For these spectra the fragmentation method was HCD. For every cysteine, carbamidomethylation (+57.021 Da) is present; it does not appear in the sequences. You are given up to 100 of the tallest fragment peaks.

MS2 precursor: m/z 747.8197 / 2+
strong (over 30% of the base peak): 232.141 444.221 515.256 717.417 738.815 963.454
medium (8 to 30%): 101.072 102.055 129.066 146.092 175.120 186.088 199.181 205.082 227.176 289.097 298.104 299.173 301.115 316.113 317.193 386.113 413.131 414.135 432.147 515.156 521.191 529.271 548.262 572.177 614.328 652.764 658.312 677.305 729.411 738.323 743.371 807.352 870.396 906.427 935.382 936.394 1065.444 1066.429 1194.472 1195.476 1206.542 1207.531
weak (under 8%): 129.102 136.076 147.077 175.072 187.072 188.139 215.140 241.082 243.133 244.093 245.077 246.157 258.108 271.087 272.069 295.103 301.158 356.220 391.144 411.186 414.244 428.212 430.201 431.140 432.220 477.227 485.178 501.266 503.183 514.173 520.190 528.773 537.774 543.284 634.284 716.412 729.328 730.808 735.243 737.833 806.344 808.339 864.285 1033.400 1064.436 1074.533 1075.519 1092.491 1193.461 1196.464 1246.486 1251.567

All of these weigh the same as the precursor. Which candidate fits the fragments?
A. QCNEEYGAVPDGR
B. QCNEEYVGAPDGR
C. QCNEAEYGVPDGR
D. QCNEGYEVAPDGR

Best fit: D
Matches (b and y ions) = 9 for A, 8 for B, 8 for C and 11 for D.

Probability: 99%
Fragment assignments: 175.120: y1 | 232.141: y2 | 444.221: y4 | 515.256: y5 | 614.328: y6 | 743.371: y7 | 906.427: y8 | 963.454: y9 | 1092.491: y10 | 1206.542: y11 | 289.097: b2 | 271.087: b2-H2O | 272.069: b2-NH3 | 386.113: b3-NH3 | 514.173: b4-H2O | 515.156: b4-NH3 | 572.177: b5-NH3 | 735.243: b6-NH3 | 864.285: b7-NH3 | 1033.400: b9-H2O | 101.072: a1 | 738.815: precursor-H2O²⁺ | 301.115: NEG internal | 102.055: E immonium | 136.076: Y immonium
Looks chimeric with: LGQEEEEEACAAR [z=2] - 246.157: y2 | 299.173: b3 | 317.193: y3 | 428.212: b4 | 477.227: y4 | 548.262: y5 | 677.305: y6 | 806.344: y7 | 1064.436: y9 | 1246.486: b11